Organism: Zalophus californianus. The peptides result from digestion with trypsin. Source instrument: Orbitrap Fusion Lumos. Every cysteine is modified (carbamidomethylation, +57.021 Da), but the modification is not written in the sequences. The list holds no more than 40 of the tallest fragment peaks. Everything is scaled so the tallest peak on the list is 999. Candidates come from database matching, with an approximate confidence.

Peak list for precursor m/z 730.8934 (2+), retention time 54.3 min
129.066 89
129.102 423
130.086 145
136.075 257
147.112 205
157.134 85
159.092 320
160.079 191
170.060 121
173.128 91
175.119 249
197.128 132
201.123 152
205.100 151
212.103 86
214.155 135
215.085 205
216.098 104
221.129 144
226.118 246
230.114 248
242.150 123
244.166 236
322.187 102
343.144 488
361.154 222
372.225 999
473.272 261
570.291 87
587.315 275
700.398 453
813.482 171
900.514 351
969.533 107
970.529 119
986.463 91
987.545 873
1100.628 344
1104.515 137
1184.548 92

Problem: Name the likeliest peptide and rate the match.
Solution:
#1 MTQLSSILNTPQK: very high

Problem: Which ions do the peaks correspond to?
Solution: 129.102: y_1-H2O | 130.086: y_1-NH3 | 147.112: y_1 | 173.128: internal-LS-CO | 201.123: internal-LS | 205.100: a_2 | 212.103: internal-TQ-H2O | 214.155: internal-QL-CO | 215.085: b_2-H2O | 216.098: internal-NT | 226.118: internal-PQ | 230.114: internal-TQ | 242.150: internal-QL | 343.144: b_3-H2O | 361.154: b_3 | 372.225: y_3 | 473.272: y_4 | 570.291: y_5-NH3 | 587.315: y_5 | 700.398: y_6 | 813.482: y_7 | 900.514: y_8 | 969.533: y_9-H2O | 970.529: y_9-NH3 | 987.545: y_9 | 1100.628: y_10

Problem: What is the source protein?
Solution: Acrosin (CFI, A0A6J2DFX3), residues 58 to 70.